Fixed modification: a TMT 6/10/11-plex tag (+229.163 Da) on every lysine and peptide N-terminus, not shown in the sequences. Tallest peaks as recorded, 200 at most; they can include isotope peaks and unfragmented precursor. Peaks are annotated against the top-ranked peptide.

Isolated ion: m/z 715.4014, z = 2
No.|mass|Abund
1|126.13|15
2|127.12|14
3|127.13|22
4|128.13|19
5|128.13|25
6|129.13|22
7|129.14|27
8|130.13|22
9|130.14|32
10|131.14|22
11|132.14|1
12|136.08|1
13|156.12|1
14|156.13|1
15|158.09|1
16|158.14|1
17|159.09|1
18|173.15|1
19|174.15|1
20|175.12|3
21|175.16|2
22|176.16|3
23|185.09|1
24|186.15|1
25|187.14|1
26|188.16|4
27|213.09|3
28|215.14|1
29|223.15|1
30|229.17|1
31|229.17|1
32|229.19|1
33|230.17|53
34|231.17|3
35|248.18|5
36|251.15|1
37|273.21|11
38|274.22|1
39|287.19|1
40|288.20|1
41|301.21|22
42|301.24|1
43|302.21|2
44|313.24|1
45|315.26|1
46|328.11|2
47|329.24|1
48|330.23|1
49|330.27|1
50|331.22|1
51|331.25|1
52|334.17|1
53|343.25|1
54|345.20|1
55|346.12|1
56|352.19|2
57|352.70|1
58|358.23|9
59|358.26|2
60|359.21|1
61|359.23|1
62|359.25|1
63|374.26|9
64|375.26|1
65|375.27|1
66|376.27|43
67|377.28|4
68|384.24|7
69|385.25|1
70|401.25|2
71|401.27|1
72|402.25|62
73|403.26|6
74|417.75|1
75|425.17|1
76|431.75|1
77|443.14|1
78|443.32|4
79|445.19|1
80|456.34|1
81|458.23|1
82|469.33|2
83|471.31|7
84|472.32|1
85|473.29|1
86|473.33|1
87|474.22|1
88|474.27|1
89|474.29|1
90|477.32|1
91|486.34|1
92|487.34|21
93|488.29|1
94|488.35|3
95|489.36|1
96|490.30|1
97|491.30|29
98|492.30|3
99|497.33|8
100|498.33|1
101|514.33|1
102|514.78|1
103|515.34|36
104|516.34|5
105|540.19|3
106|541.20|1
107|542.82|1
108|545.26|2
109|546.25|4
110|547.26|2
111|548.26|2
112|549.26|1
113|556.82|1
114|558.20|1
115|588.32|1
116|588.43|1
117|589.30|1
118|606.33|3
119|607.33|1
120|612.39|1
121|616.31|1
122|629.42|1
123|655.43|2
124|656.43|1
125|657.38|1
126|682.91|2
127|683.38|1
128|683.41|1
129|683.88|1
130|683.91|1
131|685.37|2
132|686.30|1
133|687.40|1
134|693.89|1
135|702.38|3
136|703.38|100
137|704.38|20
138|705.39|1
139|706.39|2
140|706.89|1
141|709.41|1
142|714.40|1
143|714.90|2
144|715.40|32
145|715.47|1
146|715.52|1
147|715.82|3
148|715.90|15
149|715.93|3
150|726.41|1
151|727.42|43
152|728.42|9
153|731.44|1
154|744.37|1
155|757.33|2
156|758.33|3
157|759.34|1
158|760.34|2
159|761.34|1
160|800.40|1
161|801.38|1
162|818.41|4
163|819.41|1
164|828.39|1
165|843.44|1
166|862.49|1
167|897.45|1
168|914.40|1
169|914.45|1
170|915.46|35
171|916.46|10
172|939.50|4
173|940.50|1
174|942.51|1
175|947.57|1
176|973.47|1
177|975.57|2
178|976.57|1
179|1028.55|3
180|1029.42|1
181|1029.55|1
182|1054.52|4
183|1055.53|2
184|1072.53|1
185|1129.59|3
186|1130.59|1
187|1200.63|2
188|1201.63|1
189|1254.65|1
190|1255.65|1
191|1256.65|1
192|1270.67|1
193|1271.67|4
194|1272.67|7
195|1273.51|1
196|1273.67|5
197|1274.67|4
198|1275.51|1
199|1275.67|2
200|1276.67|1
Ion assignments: 376.27 is y1, 491.30 is y2, 606.33 is y3, 703.38 is y4, 352.19 is y4^2, 818.41 is y5, 915.46 is y6, 458.23 is y6^2, 1028.55 is y7, 514.78 is y7^2, 1129.59 is y8, 301.21 is b1, 402.25 is b2, 515.34 is b3, 612.39 is b4, 727.42 is b5, 939.50 is b7, 1054.52 is b8, 358.26 is y1-H2O, 359.25 is y1-NH3, 473.29 is y2-H2O, 474.27 is y2-NH3, 588.32 is y3-H2O, 589.30 is y3-NH3, 685.37 is y4-H2O, 800.40 is y5-H2O, 801.38 is y5-NH3, 897.45 is y6-H2O, 384.24 is b2-H2O, 497.33 is b3-H2O, 709.41 is b5-H2O, 273.21 is a1, 374.26 is a2, 487.34 is a3, 706.39 is precursor-H2O^2, 715.40 is precursor^2, 185.09 is internal PD-CO, 187.14 is internal TI-CO, 213.09 is internal PD, 215.14 is internal TI, 328.11 is internal DPD, 425.17 is internal PDPD, 443.14 is internal DPDD, 540.19 is internal PDPDD, 230.17 is cleaved tag, 126.13 is tag reporter, 127.12 is tag reporter, 127.13 is tag reporter, 128.13 is tag reporter, 128.13 is tag reporter, 129.13 is tag reporter, 129.14 is tag reporter, 130.13 is tag reporter, 130.14 is tag reporter, 131.14 is tag reporter, 132.14 is tag reporter isotope, 231.17 is cleaved tag isotope, 274.22 is a1 isotope, 302.21 is b1 isotope, 352.70 is y4^2 isotope, 375.26 is a2 isotope, 377.28 is y1 isotope, 385.25 is b2-H2O isotope, 403.26 is b2 isotope, 488.35 is a3 isotope, 492.30 is y2 isotope, 498.33 is b3-H2O isotope, 516.34 is b3 isotope, 541.20 is internal PDPDD isotope, 607.33 is y3 isotope, 704.38 is y4 isotope, 705.39 is y4 2nd isotope, 706.89 is precursor-H2O^2 isotope, 728.42 is b5 isotope, 819.41 is y5 isotope, 916.46 is y6 isotope, 940.50 is b7 isotope, 1029.55 is y7 isotope, 1055.53 is b8 isotope, 1130.59 is y8 isotope
Candidate: ATIPDPDDK - 0.99
Modified residues: only the fixed ones
Chemical formula: C57[13C]8H106N12[15N]2O21
Theoretical neutral mass: 1428.7866 Da
Error: +1.1 ppm
Matched intensity: 83%
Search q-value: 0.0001
Protein match: Calreticulin (Calr, P29413)
Residues: 223-231
Species: Drosophila melanogaster
Precursor neutral mass: 1428.788 Da
Order not shown by the fragments: none

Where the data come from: The sample analysed here came from Drosophila melanogaster. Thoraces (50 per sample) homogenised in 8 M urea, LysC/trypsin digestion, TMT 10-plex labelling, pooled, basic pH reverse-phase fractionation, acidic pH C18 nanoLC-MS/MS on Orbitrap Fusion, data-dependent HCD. Recorded for this sample: run type: fraction series; strain: w1118; material: thorax (skeletal muscle), male; mixed conditions: age 1 week and 8 weeks; fraction: 6. Digested with trypsin. These are HCD spectra acquired on Orbitrap Fusion.